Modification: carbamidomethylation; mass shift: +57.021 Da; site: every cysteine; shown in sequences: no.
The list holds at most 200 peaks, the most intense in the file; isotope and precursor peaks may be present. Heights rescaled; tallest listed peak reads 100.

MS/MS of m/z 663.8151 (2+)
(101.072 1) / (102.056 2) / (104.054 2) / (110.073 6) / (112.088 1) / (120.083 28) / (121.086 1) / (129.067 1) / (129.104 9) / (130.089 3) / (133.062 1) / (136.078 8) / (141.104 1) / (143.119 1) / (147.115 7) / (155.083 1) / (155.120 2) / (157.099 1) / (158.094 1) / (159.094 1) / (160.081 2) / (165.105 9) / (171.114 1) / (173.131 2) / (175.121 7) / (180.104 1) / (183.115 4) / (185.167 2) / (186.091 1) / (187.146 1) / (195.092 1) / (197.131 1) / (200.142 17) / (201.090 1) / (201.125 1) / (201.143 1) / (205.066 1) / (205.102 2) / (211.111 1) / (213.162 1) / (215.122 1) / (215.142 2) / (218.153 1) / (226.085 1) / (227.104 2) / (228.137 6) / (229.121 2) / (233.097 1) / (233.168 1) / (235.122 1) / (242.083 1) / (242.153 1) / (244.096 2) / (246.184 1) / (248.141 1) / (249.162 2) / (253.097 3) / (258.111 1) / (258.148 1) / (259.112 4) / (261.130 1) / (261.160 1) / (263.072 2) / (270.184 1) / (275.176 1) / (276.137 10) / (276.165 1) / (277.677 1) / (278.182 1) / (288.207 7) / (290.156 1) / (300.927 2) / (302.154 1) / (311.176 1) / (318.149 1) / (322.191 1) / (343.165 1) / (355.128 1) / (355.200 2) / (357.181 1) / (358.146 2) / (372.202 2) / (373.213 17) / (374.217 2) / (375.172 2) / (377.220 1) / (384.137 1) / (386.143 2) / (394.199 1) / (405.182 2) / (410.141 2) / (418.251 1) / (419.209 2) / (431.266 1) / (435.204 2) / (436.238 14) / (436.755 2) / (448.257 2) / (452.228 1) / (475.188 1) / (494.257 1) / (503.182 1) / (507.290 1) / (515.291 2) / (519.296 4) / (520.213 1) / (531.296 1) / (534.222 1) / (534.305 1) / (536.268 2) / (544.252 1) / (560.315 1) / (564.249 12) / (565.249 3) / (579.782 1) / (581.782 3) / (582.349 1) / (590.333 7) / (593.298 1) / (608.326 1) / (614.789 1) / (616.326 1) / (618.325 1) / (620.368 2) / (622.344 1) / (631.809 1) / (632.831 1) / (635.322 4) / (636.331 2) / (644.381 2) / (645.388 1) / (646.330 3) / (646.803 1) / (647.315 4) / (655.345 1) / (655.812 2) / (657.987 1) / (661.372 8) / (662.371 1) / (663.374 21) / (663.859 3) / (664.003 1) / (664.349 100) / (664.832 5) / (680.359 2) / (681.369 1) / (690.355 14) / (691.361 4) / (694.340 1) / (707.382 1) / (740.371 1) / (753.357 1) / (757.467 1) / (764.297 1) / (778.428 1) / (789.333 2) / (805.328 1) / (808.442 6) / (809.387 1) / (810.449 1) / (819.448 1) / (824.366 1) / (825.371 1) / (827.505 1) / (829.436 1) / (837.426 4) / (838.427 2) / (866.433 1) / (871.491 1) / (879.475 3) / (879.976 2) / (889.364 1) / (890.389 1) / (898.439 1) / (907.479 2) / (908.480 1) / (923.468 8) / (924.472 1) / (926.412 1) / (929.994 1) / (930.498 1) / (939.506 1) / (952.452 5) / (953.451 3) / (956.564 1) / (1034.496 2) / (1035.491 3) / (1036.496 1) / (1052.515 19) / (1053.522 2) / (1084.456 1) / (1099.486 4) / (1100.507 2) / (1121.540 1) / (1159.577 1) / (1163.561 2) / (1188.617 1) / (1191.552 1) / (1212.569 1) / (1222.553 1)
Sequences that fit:
  NLM[+15.9949]DFPGYPEK - very high
Modified residues: oxidation on M3; Mass error: +14.7 ppm; Intensity explained: 27%; Backbone bonds with an ion: 9 of 10; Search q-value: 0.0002; Protein match: Acetyl-coenzyme A carboxylase carboxyl transferase subunit beta (accD, A0AAW9K127); Protein positions: 90-100; Neutral mass: 1325.616 Da
What each peak is: {"120.08": "immonium F", "200.14": "a2", "373.21": "y3", "690.36": "y6", "129.10": "y1-H2O", "136.08": "immonium Y", "147.12": "y1", "228.14": "b2", "952.45": "y8", "1099.49": "y9", "837.43": "y7", "691.36": "y6 M+1", "130.09": "y1-NH3", "1035.49": "y9-CH4SO", "953.45": "y8 M+1", "104.05": "immonium M", "374.22": "y3 M+1", "102.06": "immonium E", "410.14": "internal-M[+15.9949]DF", "838.43": "y7 M+1", "536.27": "y4", "419.21": "y7²⁺", "355.20": "y3-H2O", "375.17": "b3", "358.15": "b3-NH3", "593.30": "y5", "1212.57": "y10", "318.15": "internal-PGY", "258.15": "y2-H2O", "311.18": "b3-CH4SO", "1036.50": "y9-CH4SO M+1", "121.09": "immonium F M+1", "631.81": "p-CH4SO²⁺", "302.15": "internal-FPG", "211.11": "b2-NH3", "201.14": "a2 M+1"}
Probably mixed in: FQEDFAAAATTR (2+), giving y1 175.12, b2 276.14, y3 377.22, b3 405.18, y4 448.26, y5 519.30, b4 520.21, y6 590.33, y7 661.37, y8 808.44, y9 923.47, y10 1052.52

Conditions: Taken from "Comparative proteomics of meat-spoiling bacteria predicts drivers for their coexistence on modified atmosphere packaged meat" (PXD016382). Digestion enzyme: trypsin. These are HCD spectra acquired on Q Exactive HF-X.